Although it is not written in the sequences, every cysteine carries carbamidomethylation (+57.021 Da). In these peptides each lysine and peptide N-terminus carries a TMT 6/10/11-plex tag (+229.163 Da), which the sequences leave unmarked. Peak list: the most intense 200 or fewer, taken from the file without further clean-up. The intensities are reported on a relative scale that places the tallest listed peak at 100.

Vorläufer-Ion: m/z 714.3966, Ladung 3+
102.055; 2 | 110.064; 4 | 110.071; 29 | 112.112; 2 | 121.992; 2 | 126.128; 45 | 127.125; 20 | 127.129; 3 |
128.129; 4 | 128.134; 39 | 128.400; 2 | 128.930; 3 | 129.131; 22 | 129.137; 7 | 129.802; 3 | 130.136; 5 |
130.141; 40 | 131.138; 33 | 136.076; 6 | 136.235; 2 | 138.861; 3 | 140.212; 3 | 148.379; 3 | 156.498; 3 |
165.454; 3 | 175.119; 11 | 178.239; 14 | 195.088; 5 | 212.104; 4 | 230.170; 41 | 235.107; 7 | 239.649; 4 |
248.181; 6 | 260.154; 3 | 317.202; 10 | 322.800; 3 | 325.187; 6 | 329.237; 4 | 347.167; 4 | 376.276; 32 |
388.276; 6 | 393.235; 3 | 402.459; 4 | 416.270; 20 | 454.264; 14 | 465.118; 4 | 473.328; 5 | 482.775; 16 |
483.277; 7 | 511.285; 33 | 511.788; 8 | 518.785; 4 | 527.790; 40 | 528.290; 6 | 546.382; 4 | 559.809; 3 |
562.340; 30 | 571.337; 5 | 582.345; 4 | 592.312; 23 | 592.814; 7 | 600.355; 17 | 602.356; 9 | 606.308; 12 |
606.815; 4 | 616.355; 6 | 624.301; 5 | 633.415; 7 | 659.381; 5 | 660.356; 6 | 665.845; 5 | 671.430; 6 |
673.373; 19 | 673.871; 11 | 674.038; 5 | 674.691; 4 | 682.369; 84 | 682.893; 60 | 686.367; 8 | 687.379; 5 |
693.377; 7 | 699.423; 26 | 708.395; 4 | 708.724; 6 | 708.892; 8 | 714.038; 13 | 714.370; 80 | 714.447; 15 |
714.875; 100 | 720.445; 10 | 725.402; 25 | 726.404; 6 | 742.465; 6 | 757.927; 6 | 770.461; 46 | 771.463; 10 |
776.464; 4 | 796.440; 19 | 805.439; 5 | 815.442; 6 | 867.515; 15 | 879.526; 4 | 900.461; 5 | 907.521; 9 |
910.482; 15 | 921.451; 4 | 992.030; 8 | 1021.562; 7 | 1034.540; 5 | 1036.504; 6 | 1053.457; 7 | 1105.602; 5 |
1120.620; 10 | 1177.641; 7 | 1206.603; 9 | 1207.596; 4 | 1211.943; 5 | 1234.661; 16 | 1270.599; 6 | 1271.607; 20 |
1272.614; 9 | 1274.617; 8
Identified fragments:
376.276,y1
562.340,y3
725.402,y4
796.440,y5
910.482,y6
1120.620,y8
1177.641,y9
1234.661,y10
686.367,y11++
317.202,b1
416.270,b2
600.355,b4
699.423,b5
770.461,b6
907.521,b7
454.264,b7++
482.775,b8++
1021.562,b9
511.285,b9++
559.809,b10++
616.355,b11++
673.373,b12++
708.892,b13++
582.345,b4-H2O
388.276,a2
671.430,a5
742.465,a6
879.526,a7
708.395,precursor-H2O+++
195.088,int HG
212.104,int GGP
235.107,int AY
325.187,int PLN
102.055,immonium E
110.071,immonium H
136.076,immonium Y
230.170,intact tag
126.128,reporter
127.125,reporter
127.129,reporter
128.129,reporter
128.134,reporter
129.131,reporter
129.137,reporter
130.136,reporter
130.141,reporter
131.138,reporter
483.277,b8++ iso1
511.788,b9++ iso1
673.871,b12++ iso1
708.724,precursor-H2O+++ iso1
726.404,y4 iso1
771.463,b6 iso1
Possible identities: {"SVPSVAHGGPLNAYGEK": "99%"}
Modified residues: only the fixed ones
Formula: C90[13C]8H155N23[15N]2O28
Theoretical neutral mass: 2140.1682 Da
Error: -0.1 ppm
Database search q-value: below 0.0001
Source protein: Pregnancy zone protein-like (PZP, A0ABI7YCX2)
Position in protein: 624-640
Stretches of unproven order: P3-S4, G15-E16

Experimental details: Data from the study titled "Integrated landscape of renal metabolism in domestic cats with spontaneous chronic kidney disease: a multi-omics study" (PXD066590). The biological material was derived from Felis catus. The study profiles metabolic reprogramming in the kidneys of domestic cats with spontaneous chronic kidney disease, comparing healthy controls, early-stage (IRIS 1/2) and late-stage (IRIS 3/4) CKD. Renal cortex and medulla proteomes were measured with TMT 6-plex multiplexing, with pooled reference channels in every set, alongside serum metabolomics and tissue RNA-seq. Proteolysis: trypsin. The instrument used was Orbitrap Fusion Lumos.